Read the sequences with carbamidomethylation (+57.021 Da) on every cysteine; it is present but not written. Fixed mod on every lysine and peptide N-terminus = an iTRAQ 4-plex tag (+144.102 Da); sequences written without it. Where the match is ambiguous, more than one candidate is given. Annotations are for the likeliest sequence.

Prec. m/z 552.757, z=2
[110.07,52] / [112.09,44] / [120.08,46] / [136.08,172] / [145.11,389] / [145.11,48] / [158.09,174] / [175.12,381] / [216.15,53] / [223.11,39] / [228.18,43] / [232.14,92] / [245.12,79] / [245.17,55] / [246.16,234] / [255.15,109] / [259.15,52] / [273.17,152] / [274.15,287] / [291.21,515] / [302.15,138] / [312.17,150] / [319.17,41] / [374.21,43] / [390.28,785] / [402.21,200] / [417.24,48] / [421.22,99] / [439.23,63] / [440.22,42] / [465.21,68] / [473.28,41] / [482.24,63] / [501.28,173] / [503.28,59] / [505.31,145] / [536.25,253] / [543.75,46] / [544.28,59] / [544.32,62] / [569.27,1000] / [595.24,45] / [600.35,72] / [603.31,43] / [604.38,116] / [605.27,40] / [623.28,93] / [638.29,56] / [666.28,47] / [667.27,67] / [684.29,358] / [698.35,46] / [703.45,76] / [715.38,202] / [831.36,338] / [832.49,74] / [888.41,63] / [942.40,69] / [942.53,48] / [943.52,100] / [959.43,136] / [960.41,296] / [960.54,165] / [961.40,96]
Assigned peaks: 175.12: y1 | 319.17: y3 | 482.24: y4 | 569.27: y5 | 684.29: y6 | 831.36: y7 | 274.15: b1 | 421.22: b2 | 536.25: b3 | 623.28: b4 | 158.09: y1-NH3 | 245.12: y2-NH3 | 302.15: y3-NH3 | 465.21: y4-NH3 | 666.28: y6-H2O | 667.27: y6-NH3 | 605.27: b4-H2O | 246.16: a1 | 543.75: precursor-H2O 2+ | 112.09: imm(R-NH3) | 120.08: imm(F) | 136.08: imm(Y) | 145.11: intact tag
Best match: EFN[Deamidated]SYGSR
Confidence: firm
Modifications: deamidation on N3 | Elemental formula: C45[13C]3H69N12[15N]O17 | Calculated mass: 1103.5005 Da | Intensity explained: 48% | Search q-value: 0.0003 | Protein match: Cytoplasmic aconitate hydratase (Aco1, P28271) | Location: 705-712 | Taxon: Mus musculus | Order not shown by the fragments: G6-S7

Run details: The biological source of the sample is Mus musculus. Recorded for this sample: material: sperm; itraq mix: Cmtm4 knockout and wild type. Digestion: trypsin. The spectra were recorded on Q Exactive.